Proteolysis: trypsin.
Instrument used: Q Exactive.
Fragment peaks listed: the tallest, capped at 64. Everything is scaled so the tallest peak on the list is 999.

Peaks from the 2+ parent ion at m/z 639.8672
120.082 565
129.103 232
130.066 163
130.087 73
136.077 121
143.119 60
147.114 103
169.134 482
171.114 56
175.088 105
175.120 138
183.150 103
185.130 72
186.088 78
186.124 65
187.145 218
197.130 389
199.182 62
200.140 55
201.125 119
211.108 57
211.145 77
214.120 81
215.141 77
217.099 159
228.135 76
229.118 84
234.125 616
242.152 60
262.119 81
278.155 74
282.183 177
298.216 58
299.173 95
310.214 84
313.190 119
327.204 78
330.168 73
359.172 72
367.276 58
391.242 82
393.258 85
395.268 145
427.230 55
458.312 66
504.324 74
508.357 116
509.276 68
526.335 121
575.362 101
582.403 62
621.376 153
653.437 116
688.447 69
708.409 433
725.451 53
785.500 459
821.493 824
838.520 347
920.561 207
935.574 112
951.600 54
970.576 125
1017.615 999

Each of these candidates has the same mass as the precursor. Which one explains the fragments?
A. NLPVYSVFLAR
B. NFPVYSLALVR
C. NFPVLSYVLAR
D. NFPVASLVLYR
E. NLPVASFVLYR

NFPVLSYVLAR, labeled C. Match counts for b and y ions: 2 for A, 7 for B, 9 for C, 6 for D and 2 for E.

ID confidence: 99%
Peak assignments: imm. F at 120.082, imm. Y at 136.077, internal PV-CO at 169.134, y1 at 175.120, internal LA at 185.130, internal PV at 197.130, internal LS at 201.125, a2 at 234.125, b2 at 262.119, internal PVL at 310.214, b3 at 359.172, y4 at 458.312, y5 at 621.376, y6 at 708.409, y7 at 821.493, y8 at 920.561, y9 at 1017.615